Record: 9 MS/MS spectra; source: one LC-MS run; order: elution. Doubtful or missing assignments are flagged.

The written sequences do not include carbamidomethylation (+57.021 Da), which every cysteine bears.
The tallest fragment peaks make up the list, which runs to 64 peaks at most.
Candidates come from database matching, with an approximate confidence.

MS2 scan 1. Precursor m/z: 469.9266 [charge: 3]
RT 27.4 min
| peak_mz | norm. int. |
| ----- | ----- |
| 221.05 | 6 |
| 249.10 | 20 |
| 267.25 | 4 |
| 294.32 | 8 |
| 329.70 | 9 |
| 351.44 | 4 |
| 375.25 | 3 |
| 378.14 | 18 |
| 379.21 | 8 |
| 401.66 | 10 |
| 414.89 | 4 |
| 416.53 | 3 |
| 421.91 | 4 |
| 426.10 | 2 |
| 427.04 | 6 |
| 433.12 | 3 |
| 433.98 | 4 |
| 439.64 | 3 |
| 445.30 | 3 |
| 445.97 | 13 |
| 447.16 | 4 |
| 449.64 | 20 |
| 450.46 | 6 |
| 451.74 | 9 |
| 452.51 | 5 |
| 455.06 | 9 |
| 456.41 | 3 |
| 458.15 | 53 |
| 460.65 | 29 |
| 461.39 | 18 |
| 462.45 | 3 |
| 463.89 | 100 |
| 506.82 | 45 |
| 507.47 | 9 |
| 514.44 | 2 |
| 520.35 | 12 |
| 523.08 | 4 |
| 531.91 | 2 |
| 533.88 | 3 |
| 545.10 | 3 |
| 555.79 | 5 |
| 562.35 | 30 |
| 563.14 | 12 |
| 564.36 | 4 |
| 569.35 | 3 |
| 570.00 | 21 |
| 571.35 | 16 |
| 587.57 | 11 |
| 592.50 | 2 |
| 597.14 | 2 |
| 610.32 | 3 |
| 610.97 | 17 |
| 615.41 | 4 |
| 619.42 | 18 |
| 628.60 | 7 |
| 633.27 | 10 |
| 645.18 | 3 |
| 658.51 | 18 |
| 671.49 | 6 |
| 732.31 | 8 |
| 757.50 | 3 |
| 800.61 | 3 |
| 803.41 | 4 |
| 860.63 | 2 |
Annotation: 249.10 (b2-H2O), 267.25 (b2), 329.70 (y6++), 378.14 (b3-H2O), 414.89 (y8++), 458.15 (y9++), 463.89 (parent-H2O+++), 506.82 (y10++), 520.35 (b10-H2O++), 562.35 (y11-H2O++ or b5-H2O), 570.00 (b11-H2O++), 571.35 (y11++), 587.57 (y5), 619.42 (b12-H2O++), 633.27 (b6-H2O), 658.51 (y6), 757.50 (y7)
First choice: EHEPSAVAHVVVK[Label:13C(6)]
How sure: 99%
Species: Mus musculus

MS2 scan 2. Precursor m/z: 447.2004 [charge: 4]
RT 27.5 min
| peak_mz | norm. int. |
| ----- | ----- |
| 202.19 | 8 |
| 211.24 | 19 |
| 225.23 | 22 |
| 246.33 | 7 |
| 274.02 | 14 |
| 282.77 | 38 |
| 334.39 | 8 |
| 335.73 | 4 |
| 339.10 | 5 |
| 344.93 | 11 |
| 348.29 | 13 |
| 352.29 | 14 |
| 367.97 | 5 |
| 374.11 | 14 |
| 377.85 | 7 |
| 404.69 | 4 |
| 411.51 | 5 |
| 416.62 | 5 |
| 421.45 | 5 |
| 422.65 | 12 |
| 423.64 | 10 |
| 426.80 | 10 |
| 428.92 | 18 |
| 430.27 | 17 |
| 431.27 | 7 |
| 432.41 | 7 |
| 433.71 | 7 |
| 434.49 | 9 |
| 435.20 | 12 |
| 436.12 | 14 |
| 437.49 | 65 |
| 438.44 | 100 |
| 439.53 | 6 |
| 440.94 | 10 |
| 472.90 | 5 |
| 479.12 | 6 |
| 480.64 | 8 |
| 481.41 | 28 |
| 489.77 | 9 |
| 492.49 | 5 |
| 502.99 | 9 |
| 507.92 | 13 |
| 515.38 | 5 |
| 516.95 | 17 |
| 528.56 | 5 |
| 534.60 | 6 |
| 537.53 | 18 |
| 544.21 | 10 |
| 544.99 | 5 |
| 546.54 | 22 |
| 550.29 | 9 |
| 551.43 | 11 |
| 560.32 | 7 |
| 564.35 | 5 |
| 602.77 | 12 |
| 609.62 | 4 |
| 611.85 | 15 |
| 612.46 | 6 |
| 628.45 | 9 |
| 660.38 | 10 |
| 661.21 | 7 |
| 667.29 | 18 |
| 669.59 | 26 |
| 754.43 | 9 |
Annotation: 225.23 (b2), 282.77 (b5++), 348.29 (b6++), 352.29 (y3), 437.49 (y7-H2O++), 481.41 (y4), 489.77 (y8++), 507.92 (b9-H2O++), 516.95 (b9++), 546.54 (y9++), 551.43 (b10-H2O++), 560.32 (b10++), 564.35 (b5), 611.85 (y10++), 667.29 (y5), 669.59 (y11++), 754.43 (y6)
First choice: HSSHDMLSHSWEGNR[Label:13C(6)]
How sure: 99%
Species: Mus musculus

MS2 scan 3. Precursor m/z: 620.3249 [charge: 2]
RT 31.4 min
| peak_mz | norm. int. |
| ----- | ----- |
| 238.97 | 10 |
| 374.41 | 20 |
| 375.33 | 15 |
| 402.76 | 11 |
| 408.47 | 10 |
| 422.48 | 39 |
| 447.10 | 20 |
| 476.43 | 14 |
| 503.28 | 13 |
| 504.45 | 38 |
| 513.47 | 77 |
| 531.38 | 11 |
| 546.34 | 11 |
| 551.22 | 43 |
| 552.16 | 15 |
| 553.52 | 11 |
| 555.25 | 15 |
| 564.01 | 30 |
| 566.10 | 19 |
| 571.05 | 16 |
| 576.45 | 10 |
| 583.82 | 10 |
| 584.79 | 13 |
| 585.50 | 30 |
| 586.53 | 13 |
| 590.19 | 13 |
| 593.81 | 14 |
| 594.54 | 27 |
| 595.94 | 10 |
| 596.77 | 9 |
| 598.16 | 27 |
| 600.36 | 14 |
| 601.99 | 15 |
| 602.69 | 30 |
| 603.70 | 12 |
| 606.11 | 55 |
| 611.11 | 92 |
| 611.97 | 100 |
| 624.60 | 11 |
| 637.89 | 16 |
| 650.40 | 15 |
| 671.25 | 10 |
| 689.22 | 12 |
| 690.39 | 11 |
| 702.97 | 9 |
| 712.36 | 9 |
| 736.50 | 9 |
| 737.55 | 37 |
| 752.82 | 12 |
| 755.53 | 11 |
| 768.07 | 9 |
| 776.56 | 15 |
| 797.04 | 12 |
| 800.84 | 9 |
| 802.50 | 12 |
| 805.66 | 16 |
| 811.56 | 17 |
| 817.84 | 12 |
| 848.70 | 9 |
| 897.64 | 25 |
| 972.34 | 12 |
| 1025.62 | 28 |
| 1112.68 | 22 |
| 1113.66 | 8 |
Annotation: 422.48 (y3), 503.28 (b4), 513.47 (y8++), 551.22 (y4), 552.16 (y4 13C), 564.01 (y9++), 590.19 (b5), 611.11 (parent-H2O++), 650.40 (y5), 737.55 (y6), 897.64 (y7), 1025.62 (y8)
First choice: ITQCSVEIQR[Label:13C(6)]
How sure: 99%
Species: Mus musculus

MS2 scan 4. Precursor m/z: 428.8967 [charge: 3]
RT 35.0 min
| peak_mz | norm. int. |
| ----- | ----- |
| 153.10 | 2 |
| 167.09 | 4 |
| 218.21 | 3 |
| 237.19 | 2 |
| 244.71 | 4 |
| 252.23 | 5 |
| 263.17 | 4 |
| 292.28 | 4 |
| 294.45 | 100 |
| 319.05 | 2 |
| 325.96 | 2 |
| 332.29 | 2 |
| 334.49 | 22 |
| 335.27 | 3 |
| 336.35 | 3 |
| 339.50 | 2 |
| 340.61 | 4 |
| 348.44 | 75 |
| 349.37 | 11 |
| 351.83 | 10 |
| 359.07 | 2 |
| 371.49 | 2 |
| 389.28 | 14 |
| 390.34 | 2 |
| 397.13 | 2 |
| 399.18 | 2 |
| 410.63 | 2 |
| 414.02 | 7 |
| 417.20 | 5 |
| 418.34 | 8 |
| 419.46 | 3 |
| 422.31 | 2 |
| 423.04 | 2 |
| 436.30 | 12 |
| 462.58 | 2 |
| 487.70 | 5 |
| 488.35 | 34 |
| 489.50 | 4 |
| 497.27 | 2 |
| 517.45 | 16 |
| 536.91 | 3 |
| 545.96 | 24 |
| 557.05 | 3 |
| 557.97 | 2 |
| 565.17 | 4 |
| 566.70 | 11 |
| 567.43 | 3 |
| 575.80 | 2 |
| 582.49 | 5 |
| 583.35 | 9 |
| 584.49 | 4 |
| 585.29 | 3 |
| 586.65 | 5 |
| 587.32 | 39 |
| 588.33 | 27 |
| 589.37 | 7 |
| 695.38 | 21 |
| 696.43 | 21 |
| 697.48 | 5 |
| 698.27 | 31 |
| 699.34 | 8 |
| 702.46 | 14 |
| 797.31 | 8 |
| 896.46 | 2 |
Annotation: 153.10 (y1), 294.45 (b6++), 332.29 (y3-NH3), 351.83 (b7++), 389.28 (b4), 390.34 (b4 13C), 418.34 (y4-H2O), 436.30 (y4), 566.70 (b11++), 583.35 (y5), 584.49 (y5 13C), 587.32 (b6), 698.27 (y6), 699.34 (y6 13C), 702.46 (b7), 896.46 (y8)
First choice: TSLSTPDFSVPK[Label:13C(6)]
How sure: 90%
Species: Mus musculus

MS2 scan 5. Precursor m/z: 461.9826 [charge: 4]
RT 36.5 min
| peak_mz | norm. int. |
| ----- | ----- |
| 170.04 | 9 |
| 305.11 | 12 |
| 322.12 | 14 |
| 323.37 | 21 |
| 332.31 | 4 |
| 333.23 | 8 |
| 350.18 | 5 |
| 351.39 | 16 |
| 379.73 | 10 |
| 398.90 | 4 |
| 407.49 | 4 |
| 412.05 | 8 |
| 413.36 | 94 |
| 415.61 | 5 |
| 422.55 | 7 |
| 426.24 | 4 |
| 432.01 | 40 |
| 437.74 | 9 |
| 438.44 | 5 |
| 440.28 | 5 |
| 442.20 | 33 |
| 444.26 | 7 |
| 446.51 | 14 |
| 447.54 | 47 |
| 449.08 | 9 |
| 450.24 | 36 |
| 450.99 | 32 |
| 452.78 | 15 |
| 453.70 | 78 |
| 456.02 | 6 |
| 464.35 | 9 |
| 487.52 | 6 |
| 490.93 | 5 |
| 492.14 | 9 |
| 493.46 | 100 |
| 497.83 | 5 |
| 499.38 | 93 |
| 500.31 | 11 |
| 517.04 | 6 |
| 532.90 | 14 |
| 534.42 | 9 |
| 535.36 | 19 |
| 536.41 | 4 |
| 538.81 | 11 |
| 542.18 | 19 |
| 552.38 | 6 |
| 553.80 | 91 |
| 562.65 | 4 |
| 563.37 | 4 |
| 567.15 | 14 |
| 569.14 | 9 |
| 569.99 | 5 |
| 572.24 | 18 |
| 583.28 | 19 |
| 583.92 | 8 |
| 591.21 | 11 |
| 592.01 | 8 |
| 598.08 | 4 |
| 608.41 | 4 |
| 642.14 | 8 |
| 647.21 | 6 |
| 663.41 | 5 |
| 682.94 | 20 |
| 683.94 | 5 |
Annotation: 322.12 (a2), 333.23 (y3-H2O), 350.18 (b2), 351.39 (y3), 379.73 (y10+++), 413.36 (y11+++), 437.74 (b10+++), 464.35 (y4), 499.38 (y13+++ or b12+++), 535.36 (y5), 536.41 (y5 13C), 553.80 (y14+++), 569.14 (y10++), 608.41 (b4), 663.41 (y6)
First choice: WYEETHAQHQALGIR[Label:13C(6)]
How sure: 99%
Species: Mus musculus

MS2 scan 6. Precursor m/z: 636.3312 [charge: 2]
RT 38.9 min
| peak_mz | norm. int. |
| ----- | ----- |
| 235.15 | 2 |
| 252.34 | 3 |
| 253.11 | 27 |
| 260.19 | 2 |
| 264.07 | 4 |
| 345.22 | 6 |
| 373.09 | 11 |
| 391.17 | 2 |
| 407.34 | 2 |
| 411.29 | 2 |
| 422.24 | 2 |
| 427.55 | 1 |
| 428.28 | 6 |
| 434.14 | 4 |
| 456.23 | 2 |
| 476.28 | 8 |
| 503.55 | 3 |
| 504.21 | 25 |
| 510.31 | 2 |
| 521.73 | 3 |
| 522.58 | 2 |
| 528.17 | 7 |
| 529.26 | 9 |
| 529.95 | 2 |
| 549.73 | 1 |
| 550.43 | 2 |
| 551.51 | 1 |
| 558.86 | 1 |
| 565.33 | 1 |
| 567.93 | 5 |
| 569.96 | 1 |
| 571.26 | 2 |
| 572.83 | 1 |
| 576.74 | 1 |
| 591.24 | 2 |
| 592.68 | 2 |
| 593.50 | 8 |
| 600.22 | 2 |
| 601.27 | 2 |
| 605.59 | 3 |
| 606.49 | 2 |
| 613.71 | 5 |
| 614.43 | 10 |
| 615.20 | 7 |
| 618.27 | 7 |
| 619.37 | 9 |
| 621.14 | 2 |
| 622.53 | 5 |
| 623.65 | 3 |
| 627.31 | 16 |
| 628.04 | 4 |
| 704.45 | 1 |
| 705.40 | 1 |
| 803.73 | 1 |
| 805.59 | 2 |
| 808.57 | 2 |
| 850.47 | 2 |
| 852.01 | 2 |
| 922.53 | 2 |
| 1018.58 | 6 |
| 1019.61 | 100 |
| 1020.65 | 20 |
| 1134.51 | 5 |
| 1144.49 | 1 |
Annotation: 253.11 (b2), 422.24 (y3), 504.21 (y4-NH3), 510.31 (y9++), 567.93 (y10++), 622.53 (y5), 627.31 (parent-H2O++), 850.47 (b8), 922.53 (y8), 1019.61 (y9), 1020.65 (y9 13C), 1134.51 (y10)
First choice: HDPGGWTVIQR[Label:13C(6)]
How sure: 99%
Species: Mus musculus

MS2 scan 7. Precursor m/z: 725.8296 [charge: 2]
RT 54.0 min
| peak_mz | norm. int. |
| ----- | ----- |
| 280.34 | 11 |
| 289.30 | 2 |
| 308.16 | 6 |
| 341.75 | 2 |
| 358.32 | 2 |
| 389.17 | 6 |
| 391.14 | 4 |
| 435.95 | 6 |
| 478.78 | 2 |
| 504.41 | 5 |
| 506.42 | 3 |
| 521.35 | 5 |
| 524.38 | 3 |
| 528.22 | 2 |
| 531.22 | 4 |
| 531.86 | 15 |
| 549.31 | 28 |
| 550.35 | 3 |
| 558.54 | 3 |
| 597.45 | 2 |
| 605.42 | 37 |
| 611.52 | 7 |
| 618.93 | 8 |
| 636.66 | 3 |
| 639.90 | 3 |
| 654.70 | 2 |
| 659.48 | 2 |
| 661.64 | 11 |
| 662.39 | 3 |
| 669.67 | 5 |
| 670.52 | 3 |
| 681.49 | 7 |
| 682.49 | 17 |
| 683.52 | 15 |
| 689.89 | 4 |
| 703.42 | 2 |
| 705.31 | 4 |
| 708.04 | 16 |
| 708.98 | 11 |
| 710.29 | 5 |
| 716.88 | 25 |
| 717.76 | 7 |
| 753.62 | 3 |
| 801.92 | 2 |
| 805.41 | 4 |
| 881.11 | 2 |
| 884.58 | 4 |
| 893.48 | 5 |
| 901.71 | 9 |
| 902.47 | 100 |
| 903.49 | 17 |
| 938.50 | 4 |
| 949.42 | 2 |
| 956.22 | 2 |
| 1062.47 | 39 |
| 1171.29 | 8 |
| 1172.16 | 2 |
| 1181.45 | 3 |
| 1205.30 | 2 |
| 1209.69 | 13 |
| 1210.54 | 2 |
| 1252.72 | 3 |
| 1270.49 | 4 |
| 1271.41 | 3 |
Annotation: 280.34 (y2), 389.17 (b4), 521.35 (a5), 531.22 (b5-H2O), 531.86 (y8++), 549.31 (b5), 550.35 (b5 13C), 558.54 (y4), 605.42 (y9++), 716.88 (parent-H2O++), 805.41 (y6), 884.58 (y7-H2O), 893.48 (b8), 902.47 (y7), 903.49 (y7 13C), 1062.47 (y8), 1171.29 (b10), 1172.16 (b10 13C), 1209.69 (y9), 1210.54 (y9 13C), 1270.49 (b11), 1271.41 (b11 13C)
First choice: GAIFCPSCYDVR[Label:13C(6)]
How sure: 99%
Species: Mus musculus

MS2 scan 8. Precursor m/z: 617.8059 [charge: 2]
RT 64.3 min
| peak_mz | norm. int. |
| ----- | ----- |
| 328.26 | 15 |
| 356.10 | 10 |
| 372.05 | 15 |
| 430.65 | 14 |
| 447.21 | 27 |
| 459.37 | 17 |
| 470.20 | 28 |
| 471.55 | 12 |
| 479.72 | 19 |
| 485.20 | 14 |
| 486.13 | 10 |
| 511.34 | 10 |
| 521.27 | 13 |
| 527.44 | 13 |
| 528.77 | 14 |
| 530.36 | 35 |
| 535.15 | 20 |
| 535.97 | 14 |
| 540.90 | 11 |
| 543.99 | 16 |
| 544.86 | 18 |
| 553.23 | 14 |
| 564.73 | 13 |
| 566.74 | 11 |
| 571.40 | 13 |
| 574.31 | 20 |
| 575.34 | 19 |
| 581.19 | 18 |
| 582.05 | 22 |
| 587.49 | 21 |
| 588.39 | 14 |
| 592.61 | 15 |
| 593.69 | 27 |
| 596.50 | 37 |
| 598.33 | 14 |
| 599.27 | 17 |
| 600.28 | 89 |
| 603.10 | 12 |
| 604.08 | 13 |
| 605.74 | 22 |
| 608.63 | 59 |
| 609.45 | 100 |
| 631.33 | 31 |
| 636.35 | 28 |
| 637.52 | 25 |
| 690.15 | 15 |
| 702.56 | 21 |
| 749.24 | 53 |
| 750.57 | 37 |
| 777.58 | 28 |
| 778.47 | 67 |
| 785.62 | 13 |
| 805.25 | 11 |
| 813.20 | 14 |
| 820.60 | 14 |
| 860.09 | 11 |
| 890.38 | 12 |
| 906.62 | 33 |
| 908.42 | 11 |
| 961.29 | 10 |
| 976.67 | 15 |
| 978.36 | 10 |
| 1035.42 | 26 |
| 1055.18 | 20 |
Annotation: 328.26 (y2), 356.10 (b3), 447.21 (y3-H2O), 485.20 (b4), 574.31 (y9++), 598.33 (b5), 608.63 (parent-H2O++), 750.57 (y6)
First choice: SHMELTAHFR[Label:13C(6)]
How sure: 55%
Other possibilities: AWNLICDVSR via the M+1 peak (confidence 10%)
More than one sequence is compatible with the scan.

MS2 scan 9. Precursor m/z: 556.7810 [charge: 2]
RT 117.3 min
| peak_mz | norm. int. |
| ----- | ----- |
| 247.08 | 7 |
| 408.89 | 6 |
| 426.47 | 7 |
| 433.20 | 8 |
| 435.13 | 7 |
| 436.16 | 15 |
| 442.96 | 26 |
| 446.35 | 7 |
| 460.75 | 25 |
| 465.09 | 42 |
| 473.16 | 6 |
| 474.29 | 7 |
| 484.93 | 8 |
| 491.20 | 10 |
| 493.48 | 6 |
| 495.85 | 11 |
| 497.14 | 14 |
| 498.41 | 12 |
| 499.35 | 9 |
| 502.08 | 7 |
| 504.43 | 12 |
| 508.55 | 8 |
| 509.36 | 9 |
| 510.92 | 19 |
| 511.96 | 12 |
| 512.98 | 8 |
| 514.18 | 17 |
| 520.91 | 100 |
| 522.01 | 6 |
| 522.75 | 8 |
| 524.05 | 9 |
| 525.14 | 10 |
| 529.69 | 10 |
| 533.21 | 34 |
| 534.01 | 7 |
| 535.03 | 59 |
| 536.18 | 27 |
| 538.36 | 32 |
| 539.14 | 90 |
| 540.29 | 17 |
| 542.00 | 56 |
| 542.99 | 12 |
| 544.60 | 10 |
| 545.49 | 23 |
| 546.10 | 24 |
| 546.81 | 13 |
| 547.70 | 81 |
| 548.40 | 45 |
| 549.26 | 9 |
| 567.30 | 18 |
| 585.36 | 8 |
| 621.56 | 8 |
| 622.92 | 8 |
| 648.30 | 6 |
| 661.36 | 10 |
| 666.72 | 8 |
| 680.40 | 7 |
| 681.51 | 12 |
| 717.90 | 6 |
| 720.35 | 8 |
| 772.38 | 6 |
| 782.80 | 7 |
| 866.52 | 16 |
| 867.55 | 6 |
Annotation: no ion series assigned
First choice: unidentified

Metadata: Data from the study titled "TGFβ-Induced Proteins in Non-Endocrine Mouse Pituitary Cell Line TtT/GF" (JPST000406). This one is from Mus musculus. Recorded for this sample: strain: TtT/GF; material: cultured cells; silac mix: vehicle (light) and TGFβ (heavy); fraction: fraction 13. The sample was digested using trypsin. The data come from LTQ Orbitrap. Fragments were measured at unit resolution, so match them within 0.5 m/z.